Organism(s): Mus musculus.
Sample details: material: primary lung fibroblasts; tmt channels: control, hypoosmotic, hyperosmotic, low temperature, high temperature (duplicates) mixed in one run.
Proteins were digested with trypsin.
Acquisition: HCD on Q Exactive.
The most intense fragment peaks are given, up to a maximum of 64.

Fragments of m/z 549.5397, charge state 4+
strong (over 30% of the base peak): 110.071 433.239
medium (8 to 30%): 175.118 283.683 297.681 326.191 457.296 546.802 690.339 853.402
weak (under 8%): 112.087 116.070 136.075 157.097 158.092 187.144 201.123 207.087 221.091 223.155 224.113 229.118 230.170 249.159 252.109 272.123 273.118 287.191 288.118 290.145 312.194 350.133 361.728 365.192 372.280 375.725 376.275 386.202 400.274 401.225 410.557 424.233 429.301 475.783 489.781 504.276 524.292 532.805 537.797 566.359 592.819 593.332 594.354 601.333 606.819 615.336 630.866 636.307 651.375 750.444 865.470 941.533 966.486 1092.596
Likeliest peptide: (+229.16)-GLGHGVDLNHIYGETLDR (prob. 99%)
Modified residues: a TMT 6/10/11-plex tag on the N-terminus
Chemical formula: C93[13C]4H152N27[15N]O30
Intensity explained: 88%
From protein: Prostaglandin G/H synthase 2 (Ptgs2, Q05769)
Organism: Mus musculus
Identified fragments: 110.071 is H immonium | 112.087 is R-NH3 immonium | 136.075 is Y immonium | 157.097 is int. GV | 158.092 is y(1)-NH3 | 175.118 is y(1) | 201.123 is int. DL-CO | 221.091 is int. YG | 224.113 is int. NH-CO | 229.118 is int. DL | 230.170 is intact tag | 252.109 is int. NH | 272.123 is int. GVD | 273.118 is y(2)-NH3 | 287.191 is b(1) | 288.118 is int. GET | 290.145 is y(2) | 297.681 is b(4)^2 | 326.191 is b(5)^2 | 350.133 is int. YGE | 365.192 is int. LNH | 372.280 is a(2) | 375.725 is b(6)^2 | 386.202 is y(3)-NH3 | 400.274 is b(2) | 410.557 is b(10)^3 | 424.233 is b(7)-H2O^2 | 429.301 is a(3) | 433.239 is b(7)^2 | 457.296 is b(3) | 489.781 is b(8)^2 | 504.276 is y(4) | 537.797 is b(9)-H2O^2 | 546.802 is b(9)^2 | 566.359 is a(4) | 594.354 is b(4) | 606.819 is b(10)-NH3^2 | 615.336 is b(10)^2 | 651.375 is b(5) | 690.339 is y(6) | 750.444 is b(6) | 853.402 is y(7) | 865.470 is b(7) | 966.486 is y(8) | 1092.596 is b(9)